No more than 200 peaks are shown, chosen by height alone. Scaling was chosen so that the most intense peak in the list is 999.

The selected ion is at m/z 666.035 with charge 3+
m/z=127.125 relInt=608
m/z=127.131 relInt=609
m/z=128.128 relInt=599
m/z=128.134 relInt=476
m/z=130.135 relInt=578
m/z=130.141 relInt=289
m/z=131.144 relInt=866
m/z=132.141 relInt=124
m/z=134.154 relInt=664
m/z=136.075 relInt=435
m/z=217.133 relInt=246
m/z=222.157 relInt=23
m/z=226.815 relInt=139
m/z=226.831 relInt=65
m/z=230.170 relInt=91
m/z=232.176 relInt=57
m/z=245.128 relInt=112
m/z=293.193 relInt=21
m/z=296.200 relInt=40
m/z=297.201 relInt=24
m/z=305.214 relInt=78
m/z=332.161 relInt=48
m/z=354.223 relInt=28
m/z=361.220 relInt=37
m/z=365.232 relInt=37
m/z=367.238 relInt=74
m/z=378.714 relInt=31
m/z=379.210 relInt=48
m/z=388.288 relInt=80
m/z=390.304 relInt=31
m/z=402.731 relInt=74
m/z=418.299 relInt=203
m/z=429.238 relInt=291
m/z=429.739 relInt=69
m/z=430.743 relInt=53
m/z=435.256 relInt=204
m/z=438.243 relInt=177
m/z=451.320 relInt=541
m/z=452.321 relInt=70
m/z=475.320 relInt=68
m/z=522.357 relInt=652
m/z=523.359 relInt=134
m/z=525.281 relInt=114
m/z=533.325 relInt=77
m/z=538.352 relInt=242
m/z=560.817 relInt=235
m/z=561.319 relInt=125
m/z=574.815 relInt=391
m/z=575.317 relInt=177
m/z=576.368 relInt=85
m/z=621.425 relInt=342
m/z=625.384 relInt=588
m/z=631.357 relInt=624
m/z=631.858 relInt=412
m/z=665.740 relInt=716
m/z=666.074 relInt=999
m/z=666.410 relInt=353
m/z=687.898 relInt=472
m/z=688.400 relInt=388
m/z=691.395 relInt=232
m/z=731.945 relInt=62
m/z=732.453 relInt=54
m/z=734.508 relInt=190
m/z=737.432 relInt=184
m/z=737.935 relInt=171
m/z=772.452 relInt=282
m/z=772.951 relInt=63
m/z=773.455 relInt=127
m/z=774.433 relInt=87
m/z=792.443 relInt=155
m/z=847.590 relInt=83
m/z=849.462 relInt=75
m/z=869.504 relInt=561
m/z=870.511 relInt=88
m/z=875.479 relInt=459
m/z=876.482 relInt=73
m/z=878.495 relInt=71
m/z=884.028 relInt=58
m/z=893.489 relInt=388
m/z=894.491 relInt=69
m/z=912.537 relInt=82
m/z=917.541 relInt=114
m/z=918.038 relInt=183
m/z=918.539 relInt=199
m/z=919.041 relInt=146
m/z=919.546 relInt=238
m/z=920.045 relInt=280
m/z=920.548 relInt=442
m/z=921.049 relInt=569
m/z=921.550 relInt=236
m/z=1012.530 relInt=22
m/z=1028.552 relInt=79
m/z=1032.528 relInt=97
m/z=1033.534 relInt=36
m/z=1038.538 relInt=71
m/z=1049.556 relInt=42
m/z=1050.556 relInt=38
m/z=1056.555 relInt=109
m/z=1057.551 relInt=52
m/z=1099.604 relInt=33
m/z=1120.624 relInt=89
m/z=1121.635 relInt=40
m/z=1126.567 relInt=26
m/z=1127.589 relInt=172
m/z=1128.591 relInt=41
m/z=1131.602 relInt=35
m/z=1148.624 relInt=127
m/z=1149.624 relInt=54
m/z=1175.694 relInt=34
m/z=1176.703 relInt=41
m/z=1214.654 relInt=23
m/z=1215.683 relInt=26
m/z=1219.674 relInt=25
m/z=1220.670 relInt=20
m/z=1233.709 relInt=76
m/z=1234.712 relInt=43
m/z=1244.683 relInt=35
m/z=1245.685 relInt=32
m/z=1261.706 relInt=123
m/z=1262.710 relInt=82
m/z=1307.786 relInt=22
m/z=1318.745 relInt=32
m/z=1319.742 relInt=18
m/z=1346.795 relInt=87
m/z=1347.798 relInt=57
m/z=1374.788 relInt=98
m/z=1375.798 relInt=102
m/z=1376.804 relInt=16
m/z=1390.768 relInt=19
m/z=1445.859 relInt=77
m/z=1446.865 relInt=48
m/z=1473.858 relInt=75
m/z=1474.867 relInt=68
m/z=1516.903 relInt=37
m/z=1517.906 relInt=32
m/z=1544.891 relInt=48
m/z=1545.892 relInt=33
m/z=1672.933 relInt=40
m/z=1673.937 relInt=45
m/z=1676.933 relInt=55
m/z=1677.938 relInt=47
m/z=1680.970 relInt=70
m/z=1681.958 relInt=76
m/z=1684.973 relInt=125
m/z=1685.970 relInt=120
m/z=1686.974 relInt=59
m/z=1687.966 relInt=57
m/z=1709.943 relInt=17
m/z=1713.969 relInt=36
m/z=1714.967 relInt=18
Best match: [TMTpro]-IGTDTTYAPFSSK[TMTpro]
Conf.: 99%
Could also be: none
Mods: a TMTpro tag on the N-terminus and a TMTpro tag on K13
Elemental formula: C78[13C]14H144N16[15N]4O28
Calculated mass: 1995.0810 Da
Matched intensity: 42%
Bonds covered: 12 of 12
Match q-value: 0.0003
Annotation: 451.320: y1; 538.352: y2; 625.384: y3; 772.452: y4; 869.504: y5; 435.256: y5^2; 418.299: b1; 475.320: b2; 576.368: b3; 691.395: b4; 792.443: b5; 893.489: b6; 1056.555: b7; 1127.589: b8; 774.433: b5-H2O; 875.479: b6-H2O; 1038.538: b7-H2O; 390.304: a1; 1028.552: a7; 332.161: internal YAP; 136.075: Imm-Y; 305.214: intact tag; 127.125: reporter ion; 127.131: reporter ion; 128.128: reporter ion; 128.134: reporter ion; 130.135: reporter ion; 130.141: reporter ion; 131.144: reporter ion; 132.141: reporter ion; 134.154: reporter ion; 452.321: y1 M+1; 773.455: y4 M+1; 870.511: y5 M+1; 876.482: b6-H2O M+1; 894.491: b6 M+1; 1057.551: b7 M+1; 1128.591: b8 M+1
Probable second peptide in the scan: [TMTpro]-LDRDTSGVLLVAK[TMTpro], 3+, precursor 665.74. Ions: 522.357: y2; 533.325: b2; 621.425: y3; 734.508: y4; 847.590: y5; 1049.556: b7; 1148.624: b8; 1261.706: b9; 1374.788: b10; 1473.858: b11; 1544.891: b12

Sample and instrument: The proteins were cleaved with trypsin. Measurements were performed with Orbitrap Fusion Lumos as the instrument.